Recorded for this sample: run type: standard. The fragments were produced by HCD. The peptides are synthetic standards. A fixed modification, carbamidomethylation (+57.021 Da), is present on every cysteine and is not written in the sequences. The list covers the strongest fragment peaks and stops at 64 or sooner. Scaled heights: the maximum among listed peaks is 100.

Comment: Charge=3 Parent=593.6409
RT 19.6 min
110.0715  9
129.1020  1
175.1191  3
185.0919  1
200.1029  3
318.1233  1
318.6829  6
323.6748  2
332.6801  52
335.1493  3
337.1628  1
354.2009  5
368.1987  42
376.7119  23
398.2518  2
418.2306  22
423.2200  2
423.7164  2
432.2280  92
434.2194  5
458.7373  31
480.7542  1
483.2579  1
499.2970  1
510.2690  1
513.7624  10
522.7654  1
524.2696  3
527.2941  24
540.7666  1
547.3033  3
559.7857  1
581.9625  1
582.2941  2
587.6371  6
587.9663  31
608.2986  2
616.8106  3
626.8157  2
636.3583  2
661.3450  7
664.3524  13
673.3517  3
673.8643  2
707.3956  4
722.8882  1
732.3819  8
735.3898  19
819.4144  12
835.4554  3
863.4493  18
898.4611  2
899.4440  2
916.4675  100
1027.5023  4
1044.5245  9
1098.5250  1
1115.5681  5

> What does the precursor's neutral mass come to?
1777.901 Da, calculated as (m/z − 1.00728) × 3.

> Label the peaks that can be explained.
175.1191: y1
335.1493: y2
434.2194: y3
547.3033: y4
661.3450: y5
732.3819: y6
819.4144: y7
916.4675: y8
458.7373: y8(2+)
1044.5245: y9
522.7654: y9(2+)
1115.5681: y10
626.8157: y11(2+)
398.2518: b4
527.2941: b5
664.3524: b6
332.6801: b6(2+)
735.3898: b7
368.1987: b7(2+)
863.4493: b8
432.2280: b8(2+)
480.7542: b9(2+)
524.2696: b10(2+)
559.7857: b11(2+)
616.8106: b12(2+)
673.3517: b13(2+)
722.8882: b14(2+)
318.1233: y2-NH3
898.4611: y8-H2O
899.4440: y8-NH3
1027.5023: y9-NH3
513.7624: y9-H2O(2+)
510.2690: b5-NH3
323.6748: b6-H2O(2+)
423.2200: b8-H2O(2+)
423.7164: b8-NH3(2+)
608.2986: b12-NH3(2+)
499.2970: a5
636.3583: a6
707.3956: a7
835.4554: a8
587.6371: prec-H2O(3+)
587.9663: prec-NH3(3+)
185.0919: internal PS
200.1029: internal AQ
337.1628: internal HAQ
483.2579: internal PSANL
110.0715: H immonium

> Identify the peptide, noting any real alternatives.
RVAAEHAQPSANLVCR (0.99)

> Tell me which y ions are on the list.
y1, y2, y3, y4, y5, y6, y7, y8, y9, y10 and y11.

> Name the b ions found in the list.
b4, b5, b6, b7, b8, b9, b10, b11, b12, b13 and b14.

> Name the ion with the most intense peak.
m/z 916.4675 = y8; the last 8 residues (PSANLVCR), charge 1+.

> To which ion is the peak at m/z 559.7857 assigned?
The m/z 559.7857 peak is b11(2+), meaning the first 11 residues (RVAAEHAQPSA), charge 2+.